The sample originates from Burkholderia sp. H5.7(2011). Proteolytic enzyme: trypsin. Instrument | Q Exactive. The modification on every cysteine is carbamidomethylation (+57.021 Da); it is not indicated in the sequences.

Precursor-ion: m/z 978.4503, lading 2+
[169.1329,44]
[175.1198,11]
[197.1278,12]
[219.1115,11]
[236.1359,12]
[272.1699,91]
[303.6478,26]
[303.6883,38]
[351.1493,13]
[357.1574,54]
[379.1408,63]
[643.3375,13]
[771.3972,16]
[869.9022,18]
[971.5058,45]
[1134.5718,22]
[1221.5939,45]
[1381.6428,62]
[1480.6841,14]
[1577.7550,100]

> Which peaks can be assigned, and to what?
169.1329  internal PV-CO
175.1198  y1
197.1278  internal PV
219.1115  b2
272.1699  y2
351.1493  a3
357.1574  internal CPV
379.1408  b3
643.3375  y5
771.3972  y6
971.5058  y8
1134.5718  y9
1221.5939  y10
1381.6428  y11
1480.6841  y12
1577.7550  y13

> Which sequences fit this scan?
FACPVCSYSLQELEPR
ID confidence: near certain
Not ruled out: none

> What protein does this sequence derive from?
UvrABC system protein A (uvrA, A0AA89CL38, Burkholderia cepacia), residues 259 to 274 (not unique: other genes encoding it, 1).

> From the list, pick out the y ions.
y1, y2, y5, y6, y8, y9, y10, y11, y12 and y13.

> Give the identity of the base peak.
The ion y13 accounts for m/z 1577.7550: the last 13 residues (PVCSYSLQELEPR), charge 1+.

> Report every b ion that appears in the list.
b2 and b3.